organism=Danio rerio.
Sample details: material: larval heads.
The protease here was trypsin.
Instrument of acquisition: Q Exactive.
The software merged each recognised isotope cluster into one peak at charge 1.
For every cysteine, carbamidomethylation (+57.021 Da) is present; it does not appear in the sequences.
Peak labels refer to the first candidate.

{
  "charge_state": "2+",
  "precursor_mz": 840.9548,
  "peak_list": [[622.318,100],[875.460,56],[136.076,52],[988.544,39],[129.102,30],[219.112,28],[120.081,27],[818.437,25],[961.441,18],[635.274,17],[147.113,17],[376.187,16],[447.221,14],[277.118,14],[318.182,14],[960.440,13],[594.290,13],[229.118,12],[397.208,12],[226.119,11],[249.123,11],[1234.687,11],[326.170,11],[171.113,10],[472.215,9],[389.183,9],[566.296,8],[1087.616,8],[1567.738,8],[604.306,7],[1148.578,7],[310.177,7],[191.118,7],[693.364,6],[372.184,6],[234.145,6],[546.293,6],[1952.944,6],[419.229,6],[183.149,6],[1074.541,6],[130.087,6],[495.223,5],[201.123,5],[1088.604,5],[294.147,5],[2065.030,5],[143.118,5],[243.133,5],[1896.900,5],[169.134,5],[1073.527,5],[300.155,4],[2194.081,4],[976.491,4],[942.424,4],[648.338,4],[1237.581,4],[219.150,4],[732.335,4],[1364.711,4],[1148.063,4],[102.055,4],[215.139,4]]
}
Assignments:
- 147.11: y1
- 234.15: y2
- 397.21: y3
- 622.32: y5
- 818.44: y7
- 875.46: y8
- 988.54: y9
- 1087.62: y10
- 1234.69: y11
- 219.11: b2
- 318.18: b3
- 447.22: b4
- 594.29: b5
- 693.36: b6
- 129.10: y1-18
- 130.09: y1-17
- 604.31: y5-18
- 191.12: a2
- 419.23: a4
- 566.30: a5
- 143.12: int AV-28
- 171.11: int AV
- 201.12: int VE-28
- 226.12: int PQ
- 229.12: int VE
- 249.12: int EF-28
- 277.12: int EF
- 300.16: int AVE
- 376.19: int VEF
- 389.18: int PQY
- 102.06: imm(E)
- 120.08: imm(F)
- 136.08: imm(Y)
Candidate peptides: {"FAVEFVIGPVPQYSK": 0.99}
Calculated mass: 1679.8923 Da
Mass error: +1.6 ppm
Species: Danio rerio
Neutral mass: 1679.895 Da